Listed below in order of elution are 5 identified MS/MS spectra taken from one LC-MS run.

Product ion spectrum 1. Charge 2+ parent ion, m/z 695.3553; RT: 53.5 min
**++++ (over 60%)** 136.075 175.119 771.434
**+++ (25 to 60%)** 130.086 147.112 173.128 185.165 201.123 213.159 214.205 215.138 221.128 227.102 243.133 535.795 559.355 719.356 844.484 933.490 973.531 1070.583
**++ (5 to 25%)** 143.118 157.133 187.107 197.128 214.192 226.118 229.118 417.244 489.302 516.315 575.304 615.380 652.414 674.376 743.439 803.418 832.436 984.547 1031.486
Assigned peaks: 175.119 is y1 +R | 417.244 is y3 +LE | 516.315 is y4 +V | 615.380 is y5 +V | 743.439 is y6 +Q | 844.484 is y7 +T | 973.531 is y8 +E | 1070.583 is y9 +P | 535.795 is y9^2
Interpretation: FGDPETQVVLER
Match confidence: very high
Alternatives: n/a
PTMs: none
Formula: C61H96N16O21
Precursor error: +1.8 ppm
Intensity explained: 28%
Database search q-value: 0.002

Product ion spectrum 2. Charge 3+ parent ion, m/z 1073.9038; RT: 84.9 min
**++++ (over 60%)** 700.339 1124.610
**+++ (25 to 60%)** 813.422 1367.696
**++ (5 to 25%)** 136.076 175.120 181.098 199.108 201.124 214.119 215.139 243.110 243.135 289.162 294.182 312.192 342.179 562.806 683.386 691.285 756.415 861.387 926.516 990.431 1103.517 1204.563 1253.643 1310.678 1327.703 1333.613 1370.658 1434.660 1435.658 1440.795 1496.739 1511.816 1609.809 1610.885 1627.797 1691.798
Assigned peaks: 175.120 is y1 +R | 289.162 is y3 +GG | 700.339 is y7 | 813.422 is y8 +I | 926.516 is y9 +I | 1124.610 is y11 +PT | 562.806 is y11^2 | 1253.643 is y12 +E | 1310.678 is y13 +G | 1367.696 is y14 +G | 1496.739 is y15 +E | 1609.809 is y16 +L | 683.386 is b7 | 1327.703 is b14 | 1440.795 is b15 +I | 1511.816 is b16 +A | 756.415 is b16^2 | 1610.885 is b17 +V | 181.098 is PT-H2O internal | 199.108 is PT internal | 215.139 is TI internal | 243.135 is LE internal | 294.182 is PTI-H2O internal | 312.192 is PTI internal
Interpretation: ARAVGIDLGTTNSAIAVLEGGEPTIIPNAEGGR
Match confidence: high
Alternatives: n/a
PTMs: none
Formula: C137H231N41O48
Precursor error: +0.0 ppm
Intensity explained: 73%
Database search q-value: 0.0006

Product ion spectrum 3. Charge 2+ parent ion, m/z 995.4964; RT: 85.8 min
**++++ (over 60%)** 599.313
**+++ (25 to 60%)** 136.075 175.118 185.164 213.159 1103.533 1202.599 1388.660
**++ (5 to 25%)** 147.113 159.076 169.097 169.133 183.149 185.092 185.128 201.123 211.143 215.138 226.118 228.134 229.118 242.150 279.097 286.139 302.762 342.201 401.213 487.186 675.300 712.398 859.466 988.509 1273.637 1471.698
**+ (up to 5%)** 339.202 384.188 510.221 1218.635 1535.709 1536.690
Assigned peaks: 175.118 is y1 +R | 401.213 is y3 +PE | 599.313 is y5 +PT | 712.398 is y6 +I | 859.466 is y7 +F | 988.509 is y8 +E | 1103.533 is y9 +D | 1202.599 is y10 +V | 1273.637 is y11 +A | 1388.660 is y12 +D | 1535.709 is y13 +M[Oxidation] | 213.159 is b2 +IV | 342.201 is b3 +E | 384.188 is y3-NH3 | 1471.698 is y13-CH4SO | 185.164 is a2 | 183.149 is IP-CO internal | 201.123 is VE-CO internal | 211.143 is IP internal | 229.118 is VE internal | 286.139 is DAV internal
Interpretation: IVELM[Oxidation]DAVDEFIPTPER
Match confidence: very high
Alternatives: n/a
PTMs: oxidation on M5
Formula: C88H140N20O30S
Precursor error: +0.9 ppm
Intensity explained: 72%
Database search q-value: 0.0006

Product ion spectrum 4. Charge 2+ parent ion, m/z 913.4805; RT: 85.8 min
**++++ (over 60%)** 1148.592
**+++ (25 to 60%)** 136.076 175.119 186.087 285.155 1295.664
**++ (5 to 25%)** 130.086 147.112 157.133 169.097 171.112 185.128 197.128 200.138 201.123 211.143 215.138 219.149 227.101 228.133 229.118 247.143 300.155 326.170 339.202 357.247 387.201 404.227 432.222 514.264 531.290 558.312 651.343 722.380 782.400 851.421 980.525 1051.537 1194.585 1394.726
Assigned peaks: 147.112 is y1 +K | 651.343 is y6 | 722.380 is y7 +A | 851.421 is y8 +E | 1051.537 is y10 +SL | 1148.592 is y11 +P | 1295.664 is y12 +F | 1394.726 is y13 +V | 186.087 is b2 +AN | 285.155 is b3 +V | 432.222 is b4 +F | 531.290 is b5 +V | 130.086 is y1-NH3 | 514.264 is b5-NH3 | 404.227 is a4 | 171.112 is IG internal | 200.138 is NI-CO internal | 201.123 is SL internal | 219.149 is VF-CO internal | 228.133 is NI internal | 247.143 is VF internal | 136.076 is imm Y
Interpretation: ANVFVFPSLEAGNIGYK
Match confidence: very high
Alternatives: n/a
PTMs: none
Formula: C86H128N20O24
Precursor error: +3.0 ppm
Intensity explained: 68%
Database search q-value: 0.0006

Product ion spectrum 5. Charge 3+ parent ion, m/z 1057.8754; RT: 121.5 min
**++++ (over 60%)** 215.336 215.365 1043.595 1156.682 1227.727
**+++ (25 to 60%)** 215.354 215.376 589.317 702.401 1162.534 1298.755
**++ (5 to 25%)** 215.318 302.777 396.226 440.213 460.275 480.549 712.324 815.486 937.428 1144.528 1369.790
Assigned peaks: 460.275 is y4 | 589.317 is y5 +E | 702.401 is y6 +I | 815.486 is y7 +I | 1043.595 is y9 +DL | 1156.682 is y10 +L | 1227.727 is y11 +A | 1298.755 is y12 +A | 1369.790 is y13 +A | 1162.534 is b13 | 1144.528 is b13-H2O | 396.226 is APNL internal | 440.213 is PNLD internal
Interpretation: GLSTGLGDEGGFAPNLDSNAAALDLIIEAIEK
Match confidence: high
Alternatives: n/a
PTMs: none
Formula: C138H223N35O50
Precursor error: +1.9 ppm
Intensity explained: 63%
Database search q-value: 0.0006

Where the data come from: Experimental condition: organism: Homo sapiens (ancient); material: dental calculus; extract: demineralized, SP3 protein extraction. Digest: trypsin. Mass spectrometer used: Q Exactive.